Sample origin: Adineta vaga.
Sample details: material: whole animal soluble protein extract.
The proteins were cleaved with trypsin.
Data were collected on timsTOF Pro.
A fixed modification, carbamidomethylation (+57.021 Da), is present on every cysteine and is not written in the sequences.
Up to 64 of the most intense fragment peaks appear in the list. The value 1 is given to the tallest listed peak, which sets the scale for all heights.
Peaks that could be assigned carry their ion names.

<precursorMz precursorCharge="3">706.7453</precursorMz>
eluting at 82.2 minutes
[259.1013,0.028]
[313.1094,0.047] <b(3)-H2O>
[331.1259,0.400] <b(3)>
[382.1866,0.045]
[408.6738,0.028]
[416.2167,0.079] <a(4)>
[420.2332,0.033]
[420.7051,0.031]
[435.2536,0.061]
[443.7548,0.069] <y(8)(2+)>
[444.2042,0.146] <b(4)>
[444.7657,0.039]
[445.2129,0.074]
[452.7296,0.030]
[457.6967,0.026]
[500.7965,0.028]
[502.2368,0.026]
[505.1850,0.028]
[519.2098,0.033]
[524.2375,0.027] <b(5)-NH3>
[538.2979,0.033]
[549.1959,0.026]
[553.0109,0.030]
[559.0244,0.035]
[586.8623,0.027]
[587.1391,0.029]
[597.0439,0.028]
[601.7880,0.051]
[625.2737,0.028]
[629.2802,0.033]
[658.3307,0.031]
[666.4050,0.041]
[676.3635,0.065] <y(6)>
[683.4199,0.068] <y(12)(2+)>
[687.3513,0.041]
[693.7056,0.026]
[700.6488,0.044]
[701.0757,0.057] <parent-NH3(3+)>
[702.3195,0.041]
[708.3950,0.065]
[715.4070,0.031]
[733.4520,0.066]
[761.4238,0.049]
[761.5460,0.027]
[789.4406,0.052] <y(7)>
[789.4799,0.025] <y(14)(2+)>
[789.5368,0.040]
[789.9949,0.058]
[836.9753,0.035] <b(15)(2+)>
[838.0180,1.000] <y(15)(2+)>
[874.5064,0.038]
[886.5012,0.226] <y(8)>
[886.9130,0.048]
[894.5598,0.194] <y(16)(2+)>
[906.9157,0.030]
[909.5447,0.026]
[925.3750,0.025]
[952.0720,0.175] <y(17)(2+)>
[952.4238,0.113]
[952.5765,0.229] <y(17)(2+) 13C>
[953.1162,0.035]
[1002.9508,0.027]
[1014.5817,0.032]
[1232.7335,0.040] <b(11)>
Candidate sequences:
1. TNDLPIVRPIIPLTQ[Deamidated]SIAR: 95%
Mods: deamidation on Q15 | Formula: C95H164N26O28 | Calculated mass: 2117.2208 Da | Mass error: -3.2 ppm | Cleavages seen: 9 of 18 | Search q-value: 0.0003 | Precursor neutral mass: 2117.214 Da | Order not fixed by the main ion series: T1-N2, I6-V7, R8-I11, T14-Q15, S16-R19